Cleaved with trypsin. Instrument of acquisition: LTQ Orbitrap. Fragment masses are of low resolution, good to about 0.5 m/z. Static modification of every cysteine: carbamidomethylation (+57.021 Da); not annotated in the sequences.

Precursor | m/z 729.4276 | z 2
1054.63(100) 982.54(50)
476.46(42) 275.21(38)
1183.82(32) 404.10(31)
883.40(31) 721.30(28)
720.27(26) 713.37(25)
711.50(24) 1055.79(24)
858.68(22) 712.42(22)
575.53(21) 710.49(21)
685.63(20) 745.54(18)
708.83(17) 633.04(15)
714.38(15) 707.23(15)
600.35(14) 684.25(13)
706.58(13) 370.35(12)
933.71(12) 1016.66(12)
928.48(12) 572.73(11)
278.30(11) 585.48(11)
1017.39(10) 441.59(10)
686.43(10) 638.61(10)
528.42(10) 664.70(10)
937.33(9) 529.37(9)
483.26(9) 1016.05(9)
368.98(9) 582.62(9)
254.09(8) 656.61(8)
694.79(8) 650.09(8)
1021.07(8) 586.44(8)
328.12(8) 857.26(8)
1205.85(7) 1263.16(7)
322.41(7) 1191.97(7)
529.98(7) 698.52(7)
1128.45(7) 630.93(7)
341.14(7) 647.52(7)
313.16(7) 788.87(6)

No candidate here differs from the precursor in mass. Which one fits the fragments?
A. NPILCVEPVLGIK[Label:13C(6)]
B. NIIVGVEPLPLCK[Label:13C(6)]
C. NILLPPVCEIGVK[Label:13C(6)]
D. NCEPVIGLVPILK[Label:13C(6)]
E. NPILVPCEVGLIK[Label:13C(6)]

Choose D, NCEPVIGLVPILK[Label:13C(6)]. Ion matches (b and y): 1 for A, 2 for B, 2 for C, 12 for D and 2 for E.

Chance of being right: 99%
Marked peaks:
- 275.21: b2
- 404.10: b3
- 476.46: y4
- 483.26: b4-H2O
- 575.53: y5
- 600.35: b5
- 713.37: b6
- 714.38: b6 iso1
- 720.27: p-H2O^2+
- 745.54: y7
- 858.68: y8
- 883.40: b8
- 982.54: b9
- 1054.63: y10
- 1055.79: y10 iso1
- 1183.82: y11